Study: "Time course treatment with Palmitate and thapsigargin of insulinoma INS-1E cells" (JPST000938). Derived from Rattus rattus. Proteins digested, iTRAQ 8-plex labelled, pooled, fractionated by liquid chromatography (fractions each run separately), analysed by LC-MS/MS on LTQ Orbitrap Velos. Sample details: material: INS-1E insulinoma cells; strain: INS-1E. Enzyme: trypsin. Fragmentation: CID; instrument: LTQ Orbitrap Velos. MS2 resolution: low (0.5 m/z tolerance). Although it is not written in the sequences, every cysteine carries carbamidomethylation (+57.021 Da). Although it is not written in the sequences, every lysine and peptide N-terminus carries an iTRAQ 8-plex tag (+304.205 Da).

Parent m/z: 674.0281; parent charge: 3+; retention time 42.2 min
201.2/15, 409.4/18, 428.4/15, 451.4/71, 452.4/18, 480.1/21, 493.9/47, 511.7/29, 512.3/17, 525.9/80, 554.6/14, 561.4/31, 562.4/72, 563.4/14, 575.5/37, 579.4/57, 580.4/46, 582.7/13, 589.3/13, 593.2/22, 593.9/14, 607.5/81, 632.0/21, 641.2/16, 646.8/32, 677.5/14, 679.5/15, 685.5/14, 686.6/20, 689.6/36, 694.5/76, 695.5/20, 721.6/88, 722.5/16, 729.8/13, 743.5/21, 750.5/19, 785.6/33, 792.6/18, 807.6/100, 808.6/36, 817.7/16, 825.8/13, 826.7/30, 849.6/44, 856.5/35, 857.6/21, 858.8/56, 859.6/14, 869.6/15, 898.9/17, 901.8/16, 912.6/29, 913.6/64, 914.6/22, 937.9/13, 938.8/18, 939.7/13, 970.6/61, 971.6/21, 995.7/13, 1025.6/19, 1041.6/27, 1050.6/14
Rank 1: SM(+15.99)GFIGHYLDQK
Est. probability: 0.99
Molecular formula: C77[13C]14H142N22[15N]2O25S
Intensity explained: 50%
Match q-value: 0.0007
Residues whose order the peaks leave open: S1-F4
Assigned peaks:
* 451.4 = y1+
* 452.4 = y1+ M+1
* 525.9 = b7++
* 554.6 = y6++
* 561.4 = y2-H2O+
* 579.4 = y2+
* 607.5 = b8++
* 694.5 = y3+
* 695.5 = y3+ M+1
* 721.6 = b10++
* 743.5 = b4+
* 785.6 = b11++
* 807.6 = y4+
* 808.6 = y4+ M+1
* 856.5 = b5+
* 857.6 = b5+ M+1
* 913.6 = b6+
* 914.6 = b6+ M+1
* 970.6 = y5+
* 971.6 = y5+ M+1
* 1050.6 = b7+